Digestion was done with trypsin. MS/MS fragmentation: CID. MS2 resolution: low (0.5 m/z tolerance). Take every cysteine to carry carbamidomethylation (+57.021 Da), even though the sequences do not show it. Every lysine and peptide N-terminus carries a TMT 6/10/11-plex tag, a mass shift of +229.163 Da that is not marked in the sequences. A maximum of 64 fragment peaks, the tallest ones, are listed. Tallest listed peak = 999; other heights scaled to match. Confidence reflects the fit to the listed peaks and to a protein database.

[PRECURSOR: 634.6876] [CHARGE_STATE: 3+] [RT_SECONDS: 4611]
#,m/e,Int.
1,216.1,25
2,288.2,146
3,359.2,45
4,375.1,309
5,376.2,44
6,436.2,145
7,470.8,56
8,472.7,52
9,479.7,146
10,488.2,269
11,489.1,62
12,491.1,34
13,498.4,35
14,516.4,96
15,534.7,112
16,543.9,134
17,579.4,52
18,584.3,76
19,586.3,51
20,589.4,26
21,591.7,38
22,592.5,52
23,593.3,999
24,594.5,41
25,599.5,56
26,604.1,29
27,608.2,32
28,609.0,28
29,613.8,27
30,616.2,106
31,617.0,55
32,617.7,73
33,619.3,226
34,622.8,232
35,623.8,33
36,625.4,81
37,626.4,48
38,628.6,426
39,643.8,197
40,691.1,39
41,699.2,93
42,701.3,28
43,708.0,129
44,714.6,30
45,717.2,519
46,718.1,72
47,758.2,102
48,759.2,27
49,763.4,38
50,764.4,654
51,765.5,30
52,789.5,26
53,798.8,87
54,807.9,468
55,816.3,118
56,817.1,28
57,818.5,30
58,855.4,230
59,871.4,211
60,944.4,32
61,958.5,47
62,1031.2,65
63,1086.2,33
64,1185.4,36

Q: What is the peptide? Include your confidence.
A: IDGQDISQVTQISLR
Probability correct: 0.99

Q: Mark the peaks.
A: y(2) at 288.2, y(3) at 375.1, y(4) at 488.2, y(5) at 616.2, y(6) at 717.2, y(6) 2+ at 359.2, y(7) at 816.3, y(8) at 944.4, y(8) 2+ at 472.7, y(9) 2+ at 516.4, b(5) at 758.2, b(6) at 871.4, b(6) 2+ at 436.2, b(7) at 958.5, b(7) 2+ at 479.7, b(8) 2+ at 543.9, b(9) at 1185.4, b(9) 2+ at 593.3, b(10) 2+ at 643.8, b(11) 2+ at 708.0, b(12) 2+ at 764.4, b(13) 2+ at 807.9, b(8)-H2O 2+ at 534.7, b(13)-H2O 2+ at 798.8, b(14)-H2O 2+ at 855.4, prec-H2O 3+ at 628.6, y(3) 13C at 376.2, y(4) 13C at 489.1, y(6) 13C at 718.1, b(5) 13C at 759.2, y(7) 13C at 817.1

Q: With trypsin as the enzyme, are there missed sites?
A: None present.

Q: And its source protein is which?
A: ATP-binding cassette sub-family B member 6 (Abcb6, Q9DC29), residues 649 to 663.

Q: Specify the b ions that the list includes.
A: b5, b6, b7, b8, b9, b10, b11, b12 and b13.